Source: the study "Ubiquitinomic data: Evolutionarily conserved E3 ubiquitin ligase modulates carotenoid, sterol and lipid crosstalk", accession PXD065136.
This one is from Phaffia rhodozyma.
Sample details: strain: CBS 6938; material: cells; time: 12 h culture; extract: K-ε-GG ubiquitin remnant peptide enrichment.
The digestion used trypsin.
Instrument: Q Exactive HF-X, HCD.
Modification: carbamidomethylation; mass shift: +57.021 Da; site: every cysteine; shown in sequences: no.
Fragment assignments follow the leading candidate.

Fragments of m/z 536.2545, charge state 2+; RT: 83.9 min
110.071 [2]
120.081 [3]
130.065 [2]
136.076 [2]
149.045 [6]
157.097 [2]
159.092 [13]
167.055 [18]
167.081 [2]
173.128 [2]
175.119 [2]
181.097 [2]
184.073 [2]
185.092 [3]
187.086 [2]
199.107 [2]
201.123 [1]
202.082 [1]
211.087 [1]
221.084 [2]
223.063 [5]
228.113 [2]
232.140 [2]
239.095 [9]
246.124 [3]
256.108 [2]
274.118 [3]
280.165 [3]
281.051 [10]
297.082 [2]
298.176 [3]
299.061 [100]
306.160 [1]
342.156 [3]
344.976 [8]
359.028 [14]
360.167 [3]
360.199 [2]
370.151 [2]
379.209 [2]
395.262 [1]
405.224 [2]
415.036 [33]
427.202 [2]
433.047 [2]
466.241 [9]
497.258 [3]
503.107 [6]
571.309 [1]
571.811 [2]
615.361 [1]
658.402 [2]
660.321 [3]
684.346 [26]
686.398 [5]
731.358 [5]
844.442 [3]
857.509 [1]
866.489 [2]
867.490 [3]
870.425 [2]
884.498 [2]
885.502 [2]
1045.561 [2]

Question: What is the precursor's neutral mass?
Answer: Using (m/z − 1.00728) × 2, the mass is 1070.494 Da.

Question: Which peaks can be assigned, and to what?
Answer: y1+ = 175.119 | y2+ = 232.140 | y3+ = 379.209 | y4+ = 466.241 | y6+ = 684.346 | y7+ = 870.425 | b3+ = 202.082 | y7-NH3++ = 427.202 | b3-H2O+ = 184.073 | b4-H2O+ = 370.151 | F immonium = 120.081 | W immonium = 159.092

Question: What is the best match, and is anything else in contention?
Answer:
  GGSWFASFGR (confidence 0.99)
Another precursor seems to contribute: TFRPLAPTIPSLLAYHNAR, charge 4, m/z 535.30; its peaks: y3+ = 360.199 | b3+ = 405.224 | y4+ = 497.258 | b5+ = 615.361 | y5+ = 660.321 | b6+ = 686.398 | y6+ = 731.358 | y7+ = 844.442 | b8+ = 884.498